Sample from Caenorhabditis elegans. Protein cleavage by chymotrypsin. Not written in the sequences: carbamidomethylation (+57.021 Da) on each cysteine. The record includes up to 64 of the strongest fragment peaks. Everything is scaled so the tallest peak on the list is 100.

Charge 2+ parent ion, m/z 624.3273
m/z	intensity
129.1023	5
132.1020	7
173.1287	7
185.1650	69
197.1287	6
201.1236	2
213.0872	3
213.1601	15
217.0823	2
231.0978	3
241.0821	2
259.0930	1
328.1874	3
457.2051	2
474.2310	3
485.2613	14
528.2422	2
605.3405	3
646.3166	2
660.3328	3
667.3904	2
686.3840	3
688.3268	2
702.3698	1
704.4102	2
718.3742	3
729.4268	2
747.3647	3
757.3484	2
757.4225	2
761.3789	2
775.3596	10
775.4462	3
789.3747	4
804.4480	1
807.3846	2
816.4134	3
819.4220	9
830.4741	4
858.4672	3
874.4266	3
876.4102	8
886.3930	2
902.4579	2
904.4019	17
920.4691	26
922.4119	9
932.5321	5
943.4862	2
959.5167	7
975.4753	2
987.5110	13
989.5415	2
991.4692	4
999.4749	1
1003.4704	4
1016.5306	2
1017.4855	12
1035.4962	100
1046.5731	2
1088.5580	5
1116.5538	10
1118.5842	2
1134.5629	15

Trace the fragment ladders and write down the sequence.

The neutral mass is 1246.640 Da for the 2+ precursor at m/z 624.3273.

y series read C-terminus first; origin at water plus a proton (19.018):
y1 132.1020: +113.0842 = L/I
y? 718.3742: +586.2722 = an unresolved gap
y? 819.4220: +101.0478 = T
y? 920.4691: +101.0471 = T
y? 1035.4962: +115.0271 = D
y? 1134.5629: +99.0667 = V
Final y -> MH+: 113.08 = L/I

b series from the N-terminal end, starting value H+ (1.007):
b2 213.1601: +212.1528 = a gap that may be L/I + V (this step gives no order)
b3 328.1874: +115.0273 = D
b? 686.3840: +358.1966 = an unresolved gap
b? 757.4225: +71.0385 = A
b? 858.4672: +101.0447 = T
b? 987.5110: +129.0438 = E
b? 1116.5538: +129.0428 = E
Remaining mass between the last b ion and MH+ - H2O: 113.08 = L/I

The complement of y 718.3742 lies 156.10 from b 686.3840: R

So the match is LVDTTRATEEL, and its mass works out to 1246.640 Da. The steps do not tell L from I, so the letters chosen there are not shown by the ladders.

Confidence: 99%
Explained peaks:
* 132.1020 = y_1
* 185.1650 = a_2
* 213.0872 = int(TE-H2O)
* 213.1601 = b_2
* 217.0823 = int(DT)
* 231.0978 = int(TE)
* 241.0821 = int(EE-H2O)
* 259.0930 = int(EE)
* 328.1874 = b_3
* 474.2310 = int(DTTR)
* 686.3840 = b_6
* 718.3742 = y_6
* 729.4268 = a_7
* 757.4225 = b_7
* 819.4220 = y_7
* 830.4741 = a_8
* 858.4672 = b_8
* 902.4579 = y_8-H2O
* 920.4691 = y_8
* 959.5167 = a_9
* 987.5110 = b_9
* 1017.4855 = y_9-H2O
* 1035.4962 = y_9
* 1088.5580 = a_10
* 1116.5538 = b_10
* 1134.5629 = y_10